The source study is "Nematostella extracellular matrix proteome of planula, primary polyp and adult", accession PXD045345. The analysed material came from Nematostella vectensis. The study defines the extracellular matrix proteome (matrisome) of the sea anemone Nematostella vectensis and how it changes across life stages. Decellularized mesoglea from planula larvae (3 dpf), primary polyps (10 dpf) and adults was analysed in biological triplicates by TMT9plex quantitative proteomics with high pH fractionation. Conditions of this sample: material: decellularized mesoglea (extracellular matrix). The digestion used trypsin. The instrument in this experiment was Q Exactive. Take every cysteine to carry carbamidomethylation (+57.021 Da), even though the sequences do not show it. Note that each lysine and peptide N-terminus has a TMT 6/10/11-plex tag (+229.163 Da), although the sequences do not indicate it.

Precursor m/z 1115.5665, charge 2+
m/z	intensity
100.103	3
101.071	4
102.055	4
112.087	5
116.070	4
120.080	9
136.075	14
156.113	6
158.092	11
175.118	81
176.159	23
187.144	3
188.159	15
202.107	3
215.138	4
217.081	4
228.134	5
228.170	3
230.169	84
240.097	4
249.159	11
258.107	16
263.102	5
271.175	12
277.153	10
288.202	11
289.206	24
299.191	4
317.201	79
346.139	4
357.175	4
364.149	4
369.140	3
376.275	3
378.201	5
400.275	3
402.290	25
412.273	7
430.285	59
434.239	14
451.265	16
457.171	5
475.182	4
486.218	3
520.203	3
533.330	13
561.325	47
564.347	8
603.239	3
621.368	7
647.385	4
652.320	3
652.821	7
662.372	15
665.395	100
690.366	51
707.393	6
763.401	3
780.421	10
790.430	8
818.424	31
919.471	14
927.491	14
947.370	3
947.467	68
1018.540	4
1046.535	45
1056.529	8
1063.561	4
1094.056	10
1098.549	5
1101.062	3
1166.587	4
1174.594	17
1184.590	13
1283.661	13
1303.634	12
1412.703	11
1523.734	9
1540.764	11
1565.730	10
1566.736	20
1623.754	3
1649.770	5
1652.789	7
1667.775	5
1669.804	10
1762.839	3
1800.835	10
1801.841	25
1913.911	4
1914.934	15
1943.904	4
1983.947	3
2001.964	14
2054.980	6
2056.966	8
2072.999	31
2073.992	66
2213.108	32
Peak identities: 101.071: imm. Q | 102.055: imm. E | 112.087: imm. R-NH3 | 120.080: imm. F | 136.075: imm. Y | 158.092: y1-NH3 | 175.118: y1 | 187.144: internal TI-CO | 215.138: internal TI | 217.081: internal DT | 228.134: internal VQ | 230.169: whole tag | 240.097: internal EQ-H2O | 249.159: internal IY-CO | 258.107: internal EQ | 263.102: internal FD | 271.175: y2-NH3 | 277.153: internal IY | 288.202: y2 | 289.206: a1 | 317.201: b1 | 346.139: internal FDT-H2O | 357.175: internal QEV | 364.149: internal FDT | 378.201: internal TIY | 402.290: a2 | 412.273: b2-H2O | 430.285: b2 | 434.239: y3-NH3 | 451.265: y3 | 486.218: internal EQEV | 520.203: internal QEFD | 533.330: a3 | 561.325: b3 | 564.347: y4 | 647.385: y5-H2O | 662.372: a4 | 665.395: y5 | 690.366: b4 | 763.401: y6-NH3 | 780.421: y6 | 790.430: a5 | 818.424: b5 | 919.471: a6 | 927.491: y7 | 947.467: b6 | 1018.540: a7 | 1046.535: b7 | 1056.529: y8 | 1166.587: y9-H2O | 1174.594: b8 | 1184.590: y9 | 1283.661: y10 | 1303.634: b9 | 1412.703: y11 | 1523.734: y12-NH3 | 1540.764: y12 | 1565.730: b11 | 1669.804: y13 | 1762.839: b13-NH3 | 1800.835: y14 | 1913.911: y15
Peptide: SLMEQEVQEFDTIYLR [99%]
Modifications: only the fixed ones
Chemical formula: C96[13C]4H157N22[15N]O32S
Error: -0.3 ppm
Matched intensity: 75%
Cleavages seen: 15 of 15
Organism: Nematostella vectensis
Residues the ladder does not order: none